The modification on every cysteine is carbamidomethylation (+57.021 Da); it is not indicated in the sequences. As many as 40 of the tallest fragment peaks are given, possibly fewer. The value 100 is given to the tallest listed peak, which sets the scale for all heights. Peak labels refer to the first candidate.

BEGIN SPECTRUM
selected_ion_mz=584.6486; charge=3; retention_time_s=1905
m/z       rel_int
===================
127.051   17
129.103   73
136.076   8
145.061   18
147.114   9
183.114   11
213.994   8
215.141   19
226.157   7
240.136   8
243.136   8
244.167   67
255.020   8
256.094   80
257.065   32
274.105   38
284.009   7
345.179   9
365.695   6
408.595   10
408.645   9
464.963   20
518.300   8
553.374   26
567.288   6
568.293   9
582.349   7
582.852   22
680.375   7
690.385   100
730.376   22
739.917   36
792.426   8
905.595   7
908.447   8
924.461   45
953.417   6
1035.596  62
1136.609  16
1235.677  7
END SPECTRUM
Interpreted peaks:
127.05  b2-18
129.10  y1-18
145.06  b2
147.11  y1
226.16  y2-18
244.17  y2
256.09  b3-18
274.11  b3
345.18  SEK internal
518.30  y10(2+)
553.37  y5
582.35  y11(2+)
690.39  y13(2+)
739.92  y14(2+)
1035.60  y10
Best candidate: GSEVSEKPGQEAPVLPK
Match confidence: near certain
PTMs: none
Formula: C76H126N20O27
Cleavages seen: 8 of 16
Order taken from the database: G1-S2, S5-E6, P8-A12, P13-L15

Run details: Species of origin: Homo sapiens. Fragmentation method: HCD.